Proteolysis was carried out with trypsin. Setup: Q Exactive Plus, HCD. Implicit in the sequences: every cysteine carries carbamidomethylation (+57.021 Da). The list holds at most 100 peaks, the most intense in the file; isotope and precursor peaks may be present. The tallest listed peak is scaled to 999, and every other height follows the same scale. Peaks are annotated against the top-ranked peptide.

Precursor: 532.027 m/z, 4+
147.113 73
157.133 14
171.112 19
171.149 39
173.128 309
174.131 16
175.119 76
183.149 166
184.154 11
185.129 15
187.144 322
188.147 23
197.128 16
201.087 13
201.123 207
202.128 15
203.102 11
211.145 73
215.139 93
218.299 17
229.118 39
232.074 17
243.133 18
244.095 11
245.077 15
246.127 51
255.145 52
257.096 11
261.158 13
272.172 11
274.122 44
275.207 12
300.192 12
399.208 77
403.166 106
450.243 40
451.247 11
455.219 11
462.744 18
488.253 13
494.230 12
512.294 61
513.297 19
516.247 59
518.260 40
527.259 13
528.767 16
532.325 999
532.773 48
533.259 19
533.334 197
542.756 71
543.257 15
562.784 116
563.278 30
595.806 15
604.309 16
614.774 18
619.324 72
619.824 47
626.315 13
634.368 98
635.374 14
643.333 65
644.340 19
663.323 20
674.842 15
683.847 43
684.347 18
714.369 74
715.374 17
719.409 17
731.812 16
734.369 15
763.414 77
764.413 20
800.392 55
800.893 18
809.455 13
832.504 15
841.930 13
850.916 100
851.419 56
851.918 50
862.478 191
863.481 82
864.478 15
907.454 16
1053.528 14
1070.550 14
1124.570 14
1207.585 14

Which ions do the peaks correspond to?
- 175.119: y1
- 399.208: y3
- 512.294: y4
- 643.333: y5
- 714.369: y6
- 1070.550: y9
- 1207.585: y10
- 604.309: y10++
- 800.392: y14++
- 850.916: y15++
- 215.139: b2
- 907.454: b17++
- 626.315: y5-NH3
- 809.455: y7-H2O
- 1053.528: y9-NH3
- 527.259: y9-NH3++
- 197.128: b2-H2O
- 187.144: a2
- 188.147: a2 isotope
- 513.297: y4 isotope
- 644.340: y5 isotope
- 715.374: y6 isotope
- 800.893: y14++ isotope
- 851.419: y15++ isotope
- 851.918: y15++ 2nd isotope

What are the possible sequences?
TLPLTGSTFHDQIAMLSHR
Confidence: 0.99

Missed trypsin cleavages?
Missed cleavages: none.

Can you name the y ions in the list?
y1, y3, y4, y5, y6, y9, y10, y14 and y15.